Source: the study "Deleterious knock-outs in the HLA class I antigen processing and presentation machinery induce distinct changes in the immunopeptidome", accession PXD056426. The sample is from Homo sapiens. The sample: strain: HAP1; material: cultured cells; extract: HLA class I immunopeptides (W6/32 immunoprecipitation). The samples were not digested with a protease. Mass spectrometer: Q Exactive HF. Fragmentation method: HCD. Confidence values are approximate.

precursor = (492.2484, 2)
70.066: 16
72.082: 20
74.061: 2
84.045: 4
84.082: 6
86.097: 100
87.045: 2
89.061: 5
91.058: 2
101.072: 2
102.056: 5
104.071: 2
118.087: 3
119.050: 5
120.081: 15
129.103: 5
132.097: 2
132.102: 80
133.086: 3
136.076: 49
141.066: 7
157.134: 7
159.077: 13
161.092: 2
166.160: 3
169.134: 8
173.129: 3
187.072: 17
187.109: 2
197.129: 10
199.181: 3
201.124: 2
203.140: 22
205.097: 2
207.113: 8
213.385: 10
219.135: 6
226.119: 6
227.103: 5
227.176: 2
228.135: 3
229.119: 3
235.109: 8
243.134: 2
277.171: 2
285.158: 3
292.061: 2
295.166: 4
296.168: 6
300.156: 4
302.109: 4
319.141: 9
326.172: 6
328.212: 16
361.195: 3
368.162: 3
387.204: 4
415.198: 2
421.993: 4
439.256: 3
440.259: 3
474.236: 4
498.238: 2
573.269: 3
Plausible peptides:
  GELNGFYAL [favoured]
Observed mass: 982.482 Da
Matched peaks:
70.066: 16 <n/a>
72.082: 20 <n/a>
74.061: 2 <n/a>
84.045: 4 <imm. E-H2O>
84.082: 6 <n/a>
86.097: 100 <imm. L/I>
87.045: 2 <n/a>
89.061: 5 <n/a>
91.058: 2 <n/a>
101.072: 2 <n/a>
102.056: 5 <imm. E>
104.071: 2 <n/a>
118.087: 3 <n/a>
119.050: 5 <n/a>
120.081: 15 <imm. F>
129.103: 5 <n/a>
132.097: 2 <n/a>
132.102: 80 <y1>
133.086: 3 <n/a>
136.076: 49 <imm. Y>
141.066: 7 <n/a>
157.134: 7 <n/a>
159.077: 13 <a2>
161.092: 2 <n/a>
166.160: 3 <n/a>
169.134: 8 <n/a>
173.129: 3 <n/a>
187.072: 17 <b2>
187.109: 2 <n/a>
197.129: 10 <n/a>
199.181: 3 <n/a>
201.124: 2 <n/a>
203.140: 22 <y2>
205.097: 2 <int(GF)>
207.113: 8 <int(YA-CO)>
213.385: 10 <n/a>
219.135: 6 <n/a>
226.119: 6 <n/a>
227.103: 5 <n/a>
227.176: 2 <n/a>
228.135: 3 <int(LN)>
229.119: 3 <n/a>
235.109: 8 <int(YA)>
243.134: 2 <int(EL)>
277.171: 2 <n/a>
285.158: 3 <int(LNG)>
292.061: 2 <n/a>
295.166: 4 <n/a>
296.168: 6 <n/a>
300.156: 4 <b3>
302.109: 4 <n/a>
319.141: 9 <int(NGF)>
326.172: 6 <n/a>
328.212: 16 <n/a>
361.195: 3 <n/a>
368.162: 3 <int(GFY)>
387.204: 4 <n/a>
415.198: 2 <n/a>
421.993: 4 <n/a>
439.256: 3 <n/a>
440.259: 3 <n/a>
474.236: 4 <n/a>
498.238: 2 <n/a>
573.269: 3 <n/a>